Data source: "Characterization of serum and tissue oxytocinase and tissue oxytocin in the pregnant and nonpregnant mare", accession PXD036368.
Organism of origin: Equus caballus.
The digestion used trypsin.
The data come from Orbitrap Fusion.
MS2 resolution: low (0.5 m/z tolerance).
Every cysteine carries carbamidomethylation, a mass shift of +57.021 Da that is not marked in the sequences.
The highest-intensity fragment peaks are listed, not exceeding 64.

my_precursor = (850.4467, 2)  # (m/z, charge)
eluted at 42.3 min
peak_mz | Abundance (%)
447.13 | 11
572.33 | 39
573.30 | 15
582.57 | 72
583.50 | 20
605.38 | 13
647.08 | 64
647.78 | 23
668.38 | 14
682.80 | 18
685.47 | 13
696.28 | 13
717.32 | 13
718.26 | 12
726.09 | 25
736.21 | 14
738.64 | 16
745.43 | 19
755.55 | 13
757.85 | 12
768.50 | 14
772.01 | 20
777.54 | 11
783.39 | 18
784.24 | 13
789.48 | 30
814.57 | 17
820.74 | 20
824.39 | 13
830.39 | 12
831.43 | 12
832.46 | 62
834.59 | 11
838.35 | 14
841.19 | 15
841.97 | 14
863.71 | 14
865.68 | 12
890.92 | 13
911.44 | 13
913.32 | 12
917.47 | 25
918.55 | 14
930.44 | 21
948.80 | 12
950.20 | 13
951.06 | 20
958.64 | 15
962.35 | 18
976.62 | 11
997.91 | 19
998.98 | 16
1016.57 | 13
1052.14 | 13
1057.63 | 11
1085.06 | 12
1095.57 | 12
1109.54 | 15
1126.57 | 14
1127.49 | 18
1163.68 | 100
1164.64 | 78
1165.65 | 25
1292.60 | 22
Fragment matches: y5 (605.38), y7 +AL (789.48), y8 +Q (917.47), y9 +V (1016.57), b7 (783.39), b8 +Q (911.44), b10 +AL (1095.57), y8 iso1 (918.55)
Assignment: GQLQEQVQALEESLK [99%]
Molecular formula: C72H122N20O27 | Calculated mass: 1698.8788 Da | Precursor error: +0.0 ppm | Intensity explained: 10% | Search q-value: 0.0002 | Measured neutral mass: 1698.879 Da | Order not fixed by the main ion series: G1-Q6, A9-L10, E11-K15